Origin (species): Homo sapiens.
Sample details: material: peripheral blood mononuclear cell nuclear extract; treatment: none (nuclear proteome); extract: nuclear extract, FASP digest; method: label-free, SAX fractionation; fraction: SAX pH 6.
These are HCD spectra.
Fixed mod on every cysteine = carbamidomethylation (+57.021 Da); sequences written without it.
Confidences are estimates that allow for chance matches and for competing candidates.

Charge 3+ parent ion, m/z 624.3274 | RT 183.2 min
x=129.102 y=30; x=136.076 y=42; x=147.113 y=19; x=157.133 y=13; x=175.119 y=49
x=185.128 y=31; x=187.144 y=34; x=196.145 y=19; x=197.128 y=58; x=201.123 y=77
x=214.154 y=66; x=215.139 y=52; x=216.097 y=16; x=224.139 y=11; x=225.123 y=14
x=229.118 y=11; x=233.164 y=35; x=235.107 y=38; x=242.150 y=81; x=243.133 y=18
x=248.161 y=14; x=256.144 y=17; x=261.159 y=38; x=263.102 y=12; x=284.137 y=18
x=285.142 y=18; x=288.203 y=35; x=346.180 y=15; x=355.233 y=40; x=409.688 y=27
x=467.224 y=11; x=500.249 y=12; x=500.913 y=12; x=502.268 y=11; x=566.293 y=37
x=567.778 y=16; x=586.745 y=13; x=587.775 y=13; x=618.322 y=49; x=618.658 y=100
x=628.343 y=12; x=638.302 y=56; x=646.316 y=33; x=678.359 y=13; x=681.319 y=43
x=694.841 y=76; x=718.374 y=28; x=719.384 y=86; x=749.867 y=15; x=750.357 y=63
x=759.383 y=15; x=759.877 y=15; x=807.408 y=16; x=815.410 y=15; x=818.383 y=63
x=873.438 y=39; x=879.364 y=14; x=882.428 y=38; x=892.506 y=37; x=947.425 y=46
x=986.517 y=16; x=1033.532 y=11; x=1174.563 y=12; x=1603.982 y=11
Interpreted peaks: y1 +R 175.12, y3 +YE 467.22, y4 +V 566.29, y5 +D 681.32, y6 +H 818.38, y6^2+ 409.69, y7 +E 947.43, y9 +NL 1174.56, y9^2+ 587.78, y10^2+ +T 638.30, y11^2+ +L 694.84, y13^2+ +LQ 815.41, b2 +QL 242.15, b3 +L 355.23, y12-H2O^2+ 749.87, y12-NH3^2+ 750.36, b2-H2O 224.14, b2-NH3 225.12, a2 214.15, p-H2O^3+ 618.32, p-NH3^3+ 618.66, int(LT-CO) 187.14, int(LT-H2O) 197.13, int(LT) 215.14, int(TN) 216.10, int(LE) 243.13, Imm-Y 136.08
Candidate sequences: {"QLLQLTNLEHDVYER": 0.99}
Calculated mass: 1869.9585 Da | Error: +1.0 ppm | Matched intensity: 55% | Species: Homo sapiens | Precursor neutral mass: 1869.960 Da